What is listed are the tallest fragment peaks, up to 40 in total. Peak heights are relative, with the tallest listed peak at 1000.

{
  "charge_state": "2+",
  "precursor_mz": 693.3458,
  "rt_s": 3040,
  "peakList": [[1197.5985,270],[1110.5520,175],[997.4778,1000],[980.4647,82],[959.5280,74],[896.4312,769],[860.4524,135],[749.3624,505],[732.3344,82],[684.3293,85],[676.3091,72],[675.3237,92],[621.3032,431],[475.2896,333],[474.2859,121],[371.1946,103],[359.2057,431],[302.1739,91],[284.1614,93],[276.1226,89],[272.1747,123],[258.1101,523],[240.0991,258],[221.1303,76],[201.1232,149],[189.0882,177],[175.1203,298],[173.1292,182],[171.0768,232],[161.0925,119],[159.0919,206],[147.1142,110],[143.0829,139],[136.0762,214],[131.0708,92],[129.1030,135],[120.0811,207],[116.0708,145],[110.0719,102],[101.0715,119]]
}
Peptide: STSLTFQFDSPR
P(correct): 90%
Mods: none
Intensity explained: 69%
Bond coverage: 9 of 11
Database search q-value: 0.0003
Protein: Sigma-like sequence protein 1, mitochondrial (SLS1, P42900)
Fragment assignments: 175.1203: y1 | 272.1747: y2 | 359.2057: y3 | 621.3032: y5 | 749.3624: y6 | 896.4312: y7 | 997.4778: y8 | 1197.5985: y10 | 189.0882: b2 | 276.1226: b3 | 732.3344: y6-NH3 | 171.0768: b2-H2O | 258.1101: b3-H2O | 371.1946: b4-H2O | 161.0925: a2 | 173.1292: int(SL-CO) | 201.1232: int(SL) | 284.1614: int(TSL-H2O) | 302.1739: int(TSL) | 101.0715: imm(Q) | 120.0811: imm(F)

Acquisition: This sample is of Saccharomyces cerevisiae origin. The sample: material: mitochondria; genotype: wild type; method: Orbitrap Exploris 480, DDA positive mode. Digested with trypsin. Tandem mass spectra were obtained by HCD.